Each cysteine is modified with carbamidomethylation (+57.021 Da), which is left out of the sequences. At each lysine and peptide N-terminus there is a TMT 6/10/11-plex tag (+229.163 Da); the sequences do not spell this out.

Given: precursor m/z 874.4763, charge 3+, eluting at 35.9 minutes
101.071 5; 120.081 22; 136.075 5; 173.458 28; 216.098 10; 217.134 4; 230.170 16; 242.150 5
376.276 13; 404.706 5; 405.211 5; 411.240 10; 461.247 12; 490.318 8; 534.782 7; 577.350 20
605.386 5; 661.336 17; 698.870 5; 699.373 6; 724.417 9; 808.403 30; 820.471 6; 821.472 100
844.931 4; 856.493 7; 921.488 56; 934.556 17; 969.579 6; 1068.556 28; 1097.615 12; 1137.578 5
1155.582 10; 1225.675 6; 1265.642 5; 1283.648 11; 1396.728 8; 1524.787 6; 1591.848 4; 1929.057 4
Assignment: TSQDFLFSQLQYLPFSNK
Confidence: 99%
Elemental formula: C117[13C]8H187N25[15N]2O34
Precursor error: +4.9 ppm
Share of listed intensity explained: 81%
Source protein: Nuclear pore complex protein Nup205 (NUP205, Q92621)
Precursor neutral mass: 2620.407 Da
Ions assigned:
- 376.276: y1
- 490.318: y2
- 577.350: y3
- 724.417: y4
- 821.472: y5
- 411.240: y5++
- 934.556: y6
- 1097.615: y7
- 1225.675: y8
- 661.336: b4
- 808.403: b5
- 921.488: b6
- 1068.556: b7
- 1155.582: b8
- 1283.648: b9
- 1396.728: b10
- 1524.787: b11
- 1137.578: b8-H2O
- 1265.642: b9-H2O
- 216.098: int(SQ)
- 242.150: int(QL)
- 405.211: int(LQY)
- 101.071: imm Q
- 120.081: imm F
- 136.075: imm Y
- 230.170: cleaved tag

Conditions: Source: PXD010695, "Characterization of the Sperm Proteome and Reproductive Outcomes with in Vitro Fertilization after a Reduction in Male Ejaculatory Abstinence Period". The sample was sourced from Homo sapiens. Conditions of this sample: material: sperm from semen; clinical group: normal. Digestion of the proteins employed trypsin. Acquisition: HCD on Orbitrap Fusion.